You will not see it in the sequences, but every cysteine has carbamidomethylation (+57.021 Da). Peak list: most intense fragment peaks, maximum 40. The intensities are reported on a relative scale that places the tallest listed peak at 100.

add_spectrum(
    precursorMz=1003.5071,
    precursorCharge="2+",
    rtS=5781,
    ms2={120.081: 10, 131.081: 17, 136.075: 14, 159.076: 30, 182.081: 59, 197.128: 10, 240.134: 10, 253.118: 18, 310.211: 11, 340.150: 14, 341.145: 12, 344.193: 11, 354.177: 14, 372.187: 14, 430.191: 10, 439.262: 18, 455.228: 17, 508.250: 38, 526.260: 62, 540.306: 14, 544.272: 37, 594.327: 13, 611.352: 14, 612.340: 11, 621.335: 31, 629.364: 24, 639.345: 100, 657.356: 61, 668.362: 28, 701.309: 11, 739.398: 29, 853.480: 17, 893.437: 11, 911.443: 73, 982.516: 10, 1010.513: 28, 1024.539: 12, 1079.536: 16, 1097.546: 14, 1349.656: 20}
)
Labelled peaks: y1 +Y (182.081) | y2 +A (253.118) | y3 +S (340.150) | y13 (1349.656) | b5 (372.187) | b7 +TA (544.272) | b8 +L (657.356) | b10 +PV (853.480) | b5-H2O (354.177) | b6-H2O (455.228) | b7-H2O (526.260) | b8-H2O (639.345) | a5 (344.193) | a8 (629.364) | internal SA-CO (131.081) | internal SA (159.076) | internal PV (197.128) | internal LPV (310.211) | internal ETQA (430.191) | internal PVIET (540.306) | internal PVIETQ (668.362) | immonium Y (136.075)
Peptide candidates:
1. GGGSLTALPVIETQAGDVSAY [90%]
Calculated monoisotopic mass: 2005.0004 Da
Protein's organism: Homo sapiens
Residues whose order the peaks leave open: G1-L5, T6-A7, P9-V10, I11-V18

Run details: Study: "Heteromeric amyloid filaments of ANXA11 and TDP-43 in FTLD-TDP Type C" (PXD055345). Sample species: Homo sapiens. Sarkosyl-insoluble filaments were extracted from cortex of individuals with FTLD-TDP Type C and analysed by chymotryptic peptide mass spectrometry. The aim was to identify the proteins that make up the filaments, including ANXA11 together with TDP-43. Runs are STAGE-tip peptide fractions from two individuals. The peptides result from digestion with chymotrypsin. Instrument: Q Exactive Plus; fragmentation: HCD.